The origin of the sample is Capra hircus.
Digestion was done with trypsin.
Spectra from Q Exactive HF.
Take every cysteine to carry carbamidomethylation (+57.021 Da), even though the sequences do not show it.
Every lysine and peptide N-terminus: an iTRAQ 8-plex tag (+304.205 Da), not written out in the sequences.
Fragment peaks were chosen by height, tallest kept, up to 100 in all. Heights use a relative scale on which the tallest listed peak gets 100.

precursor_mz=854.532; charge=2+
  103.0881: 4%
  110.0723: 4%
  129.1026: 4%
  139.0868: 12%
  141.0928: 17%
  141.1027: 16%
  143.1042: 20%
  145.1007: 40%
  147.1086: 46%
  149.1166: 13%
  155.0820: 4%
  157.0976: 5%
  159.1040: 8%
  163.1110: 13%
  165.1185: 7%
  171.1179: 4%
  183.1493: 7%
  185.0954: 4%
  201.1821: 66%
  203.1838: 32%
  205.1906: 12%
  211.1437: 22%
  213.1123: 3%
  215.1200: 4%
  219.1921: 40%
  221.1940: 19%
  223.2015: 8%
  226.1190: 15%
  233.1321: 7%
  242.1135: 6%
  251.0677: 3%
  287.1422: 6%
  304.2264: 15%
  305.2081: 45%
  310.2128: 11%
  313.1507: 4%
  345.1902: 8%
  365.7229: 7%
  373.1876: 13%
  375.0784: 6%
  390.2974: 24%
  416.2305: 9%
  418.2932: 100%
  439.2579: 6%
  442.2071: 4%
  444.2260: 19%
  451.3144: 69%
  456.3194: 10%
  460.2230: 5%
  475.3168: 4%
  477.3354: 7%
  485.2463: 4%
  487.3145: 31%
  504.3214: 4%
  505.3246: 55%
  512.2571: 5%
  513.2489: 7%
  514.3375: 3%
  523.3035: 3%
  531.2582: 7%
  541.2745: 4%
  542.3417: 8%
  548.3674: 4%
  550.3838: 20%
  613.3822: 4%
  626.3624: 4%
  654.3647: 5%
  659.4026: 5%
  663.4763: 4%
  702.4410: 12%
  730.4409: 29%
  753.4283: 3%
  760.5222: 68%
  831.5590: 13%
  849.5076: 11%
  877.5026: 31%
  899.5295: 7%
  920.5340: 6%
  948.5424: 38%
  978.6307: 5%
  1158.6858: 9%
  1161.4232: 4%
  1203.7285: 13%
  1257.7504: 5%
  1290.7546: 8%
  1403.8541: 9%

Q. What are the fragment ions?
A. 418.2932: b1, 451.3144: y1, 760.5222: y4, 505.3246: b2, 948.5424: b7, 487.3145: b2-H2O, 877.5026: b6, 730.4409: b5, 390.2974: a1, 211.1437: PL internal, 550.3838: y2, 444.2260: PGAFA internal, 226.1190: PGA internal, 1203.7285: y9, 831.5590: y5, 373.1876: PGAF internal, 702.4410: a5, 849.5076: a6, 310.2128: PLV internal, 1158.6858: b9, 1290.7546: y10, 183.1493: PL-CO internal, 477.3354: a2, 242.1135: SPG internal, 978.6307: y6, 659.4026: b4, 1257.7504: b10, 313.1507: SPGA internal, 541.2745: PGAFAP internal, 663.4763: y3, 155.0820: PG internal

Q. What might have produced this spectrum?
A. ISPGAFAPLVK
P(correct): 99%

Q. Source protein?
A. Decorin (A0A8C2RH96), residues 121 to 131 (shared; other genes: 6).

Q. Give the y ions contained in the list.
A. y1, y2, y3, y4, y5, y6, y9 and y10.